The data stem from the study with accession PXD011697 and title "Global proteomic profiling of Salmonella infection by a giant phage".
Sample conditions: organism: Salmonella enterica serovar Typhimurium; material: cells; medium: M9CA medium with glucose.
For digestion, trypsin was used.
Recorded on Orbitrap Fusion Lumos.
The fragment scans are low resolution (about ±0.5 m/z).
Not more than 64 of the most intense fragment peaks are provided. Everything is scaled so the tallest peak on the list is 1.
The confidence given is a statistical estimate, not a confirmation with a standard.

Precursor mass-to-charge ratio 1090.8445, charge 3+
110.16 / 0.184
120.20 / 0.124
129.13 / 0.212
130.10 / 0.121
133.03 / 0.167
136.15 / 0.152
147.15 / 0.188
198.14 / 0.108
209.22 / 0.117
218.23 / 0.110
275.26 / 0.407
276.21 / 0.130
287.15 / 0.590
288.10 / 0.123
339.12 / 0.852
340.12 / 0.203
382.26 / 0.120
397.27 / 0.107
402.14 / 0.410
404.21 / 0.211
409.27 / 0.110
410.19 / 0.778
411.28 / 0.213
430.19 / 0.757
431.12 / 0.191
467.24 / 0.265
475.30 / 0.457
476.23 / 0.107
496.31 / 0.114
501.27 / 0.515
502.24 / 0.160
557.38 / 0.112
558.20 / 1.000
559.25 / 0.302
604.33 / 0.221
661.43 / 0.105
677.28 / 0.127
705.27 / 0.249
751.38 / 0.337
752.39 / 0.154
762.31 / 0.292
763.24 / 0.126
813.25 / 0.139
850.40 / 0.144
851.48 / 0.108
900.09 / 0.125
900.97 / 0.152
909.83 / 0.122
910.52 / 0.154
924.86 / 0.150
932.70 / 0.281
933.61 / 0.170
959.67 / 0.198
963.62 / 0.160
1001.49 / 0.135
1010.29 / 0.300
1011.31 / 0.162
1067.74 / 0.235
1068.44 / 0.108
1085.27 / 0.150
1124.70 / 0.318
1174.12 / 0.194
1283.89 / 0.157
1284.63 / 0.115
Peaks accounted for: 147.15 y1 +K, 218.23 y2 +A, 275.26 y3 +G, 404.21 y4 +E, 475.30 y5 +A, 604.33 y6 +E, 751.38 y7 +F, 850.40 y8 +V, 963.62 y9 +L, 661.43 y12++ +KDD, 959.67 y17++, 1010.29 y18++ +T, 1067.74 y19++ +D, 1283.89 y23++, 430.19 b4, 501.27 b5 +A, 558.20 b6 +G, 705.27 b7 +F, 762.31 b8 +G, 129.13 y1-H2O, 900.97 y16-H2O++, 402.14 a4, 677.28 a7 or b13++, 120.20 Imm-F, 136.15 Imm-Y, 431.12 b4 iso1, 476.23 y5 iso1, 502.24 b5 iso1, 559.25 b6 iso1, 752.39 y7 iso1, 763.24 b8 iso1
Candidate: (-17.03)-QTGC(+57.02)AGFGYVLDTVREPDKDDLVFEAEGAK (prob. 99%)
Modifications: cyclisation to pyroglutamate on the N-terminus and carbamidomethylation on C4
Chemical formula: C143H216N36O50S
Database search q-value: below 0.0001
Observed mass: 3269.512 Da
Order not shown by the fragments: Q1-C4, Y9-L11, V14-D18, K19-D21